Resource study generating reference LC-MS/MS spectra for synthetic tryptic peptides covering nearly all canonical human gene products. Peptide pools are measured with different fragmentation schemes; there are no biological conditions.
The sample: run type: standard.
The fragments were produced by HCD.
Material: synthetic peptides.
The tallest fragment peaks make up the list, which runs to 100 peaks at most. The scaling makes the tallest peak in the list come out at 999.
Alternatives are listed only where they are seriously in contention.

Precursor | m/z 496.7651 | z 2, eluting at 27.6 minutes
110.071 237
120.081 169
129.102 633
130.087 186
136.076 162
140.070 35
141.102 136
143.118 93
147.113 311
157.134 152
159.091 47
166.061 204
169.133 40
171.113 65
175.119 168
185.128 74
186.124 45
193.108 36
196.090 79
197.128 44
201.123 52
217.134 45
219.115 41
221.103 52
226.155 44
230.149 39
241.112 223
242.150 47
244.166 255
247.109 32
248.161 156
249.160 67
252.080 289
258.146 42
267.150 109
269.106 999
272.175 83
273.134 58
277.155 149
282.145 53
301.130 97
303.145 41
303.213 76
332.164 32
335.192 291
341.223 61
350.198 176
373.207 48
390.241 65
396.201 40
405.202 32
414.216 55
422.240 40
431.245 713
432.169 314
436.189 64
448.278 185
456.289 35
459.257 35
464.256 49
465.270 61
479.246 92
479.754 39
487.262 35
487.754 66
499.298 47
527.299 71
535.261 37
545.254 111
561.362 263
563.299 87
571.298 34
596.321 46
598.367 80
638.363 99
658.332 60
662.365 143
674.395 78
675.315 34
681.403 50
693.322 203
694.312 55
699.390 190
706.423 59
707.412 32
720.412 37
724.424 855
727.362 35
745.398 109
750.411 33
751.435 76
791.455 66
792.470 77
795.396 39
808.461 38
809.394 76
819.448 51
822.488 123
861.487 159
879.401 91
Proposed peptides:
* MHYLLSTK (99%)
Modifications: none
Elemental formula: C45H73N11O12S
Precursor mass error: -0.4 ppm
Intensity explained: 55%
Bond coverage: 7 of 7
Measured neutral mass: 991.516 Da
Order not fixed by the main ion series: none
Marked peaks: immonium H (110.071) | y(1)-18 (129.102) | y(1)-17 (130.087) | immonium Y (136.076) | y(1) (147.113) | int. LS (201.123) | y(2)-18 (230.149) | a(2) (241.112) | y(2) (248.161) | int. YL-28 (249.160) | b(2) (269.106) | y(5)-18^2 (272.175) | b(4)^2 (273.134) | int. YL (277.155) | int. HY (301.130) | y(3) (335.192) | int. YLL (390.241) | int. HYL (414.216) | y(7)-18^2 (422.240) | y(7)^2 (431.245) | b(3) (432.169) | y(4) (448.278) | int. HYLL (527.299) | b(4) (545.254) | y(5) (561.362) | b(5) (658.332) | y(6) (724.424) | b(6)-18 (727.362) | y(7) (861.487)